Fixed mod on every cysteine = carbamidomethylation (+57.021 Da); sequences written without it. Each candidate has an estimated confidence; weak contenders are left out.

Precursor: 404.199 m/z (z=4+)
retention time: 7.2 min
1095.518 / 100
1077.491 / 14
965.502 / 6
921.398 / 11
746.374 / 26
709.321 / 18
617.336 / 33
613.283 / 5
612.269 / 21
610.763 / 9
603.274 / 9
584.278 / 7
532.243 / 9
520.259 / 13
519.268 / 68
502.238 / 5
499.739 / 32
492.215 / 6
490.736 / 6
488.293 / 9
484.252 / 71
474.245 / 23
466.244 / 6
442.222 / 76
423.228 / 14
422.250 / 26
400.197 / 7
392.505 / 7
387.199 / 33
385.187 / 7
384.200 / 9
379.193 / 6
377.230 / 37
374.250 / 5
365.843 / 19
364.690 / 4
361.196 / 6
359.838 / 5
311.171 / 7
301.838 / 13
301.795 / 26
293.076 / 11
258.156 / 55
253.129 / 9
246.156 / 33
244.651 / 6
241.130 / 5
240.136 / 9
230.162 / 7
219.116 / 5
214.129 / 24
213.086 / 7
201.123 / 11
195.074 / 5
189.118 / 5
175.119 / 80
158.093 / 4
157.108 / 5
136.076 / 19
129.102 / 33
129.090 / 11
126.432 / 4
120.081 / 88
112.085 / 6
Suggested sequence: RTFNPDNREPPDR (high, 99%)
PTMs: none; Molecular formula: C67H104N24O23; Cleavages seen: 7 of 12; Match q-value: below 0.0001; Protein: Involucrin repeat protein (SMACR_04816, A0A8S8ZXQ8); Position in protein: 1760-1772; Species: Sordaria macrospora; Precursor neutral mass: 1612.767 Da
Ion assignments:
1095.518 / 100 (y9)
1077.491 / 14 (n/a)
965.502 / 6 (n/a)
921.398 / 11 (n/a)
746.374 / 26 (n/a)
709.321 / 18 (internal-PDNREP)
617.336 / 33 (n/a)
613.283 / 5 (n/a)
612.269 / 21 (internal-PDNRE)
610.763 / 9 (n/a)
603.274 / 9 (n/a)
584.278 / 7 (n/a)
532.243 / 9 (n/a)
520.259 / 13 (n/a)
519.268 / 68 (b4)
502.238 / 5 (b4-17)
499.739 / 32 (y8(2+))
492.215 / 6 (n/a)
490.736 / 6 (y8-18(2+))
488.293 / 9 (n/a)
484.252 / 71 (y4)
474.245 / 23 (n/a)
466.244 / 6 (y4-18)
442.222 / 76 (y7(2+))
423.228 / 14 (n/a)
422.250 / 26 (n/a)
400.197 / 7 (internal-NRE)
392.505 / 7 (n/a)
387.199 / 33 (y3)
385.187 / 7 (n/a)
384.200 / 9 (n/a)
379.193 / 6 (n/a)
377.230 / 37 (a3)
374.250 / 5 (n/a)
365.843 / 19 (y9(3+))
364.690 / 4 (n/a)
361.196 / 6 (n/a)
359.838 / 5 (n/a)
311.171 / 7 (n/a)
301.838 / 13 (n/a)
301.795 / 26 (n/a)
293.076 / 11 (n/a)
258.156 / 55 (b2)
253.129 / 9 (n/a)
246.156 / 33 (n/a)
244.651 / 6 (n/a)
241.130 / 5 (b2-17)
240.136 / 9 (n/a)
230.162 / 7 (a2)
219.116 / 5 (n/a)
214.129 / 24 (n/a)
213.086 / 7 (internal-PD)
201.123 / 11 (n/a)
195.074 / 5 (n/a)
189.118 / 5 (n/a)
175.119 / 80 (y1)
158.093 / 4 (y1-17)
157.108 / 5 (y1-18)
136.076 / 19 (n/a)
129.102 / 33 (n/a)
129.090 / 11 (n/a)
126.432 / 4 (n/a)
120.081 / 88 (imm F)
112.085 / 6 (imm R-17)

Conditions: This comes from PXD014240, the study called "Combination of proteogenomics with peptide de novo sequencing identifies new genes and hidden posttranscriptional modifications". The sample derives from Sordaria macrospora. Experimental condition: strain: R19027 (wild type); genotype: wild type; genome: PRJNA391581; material: mycelium; time: 7 days; medium: BMM liquid medium; method: trypsin digestion, pH 8. The protein sample was treated with trypsin for digestion.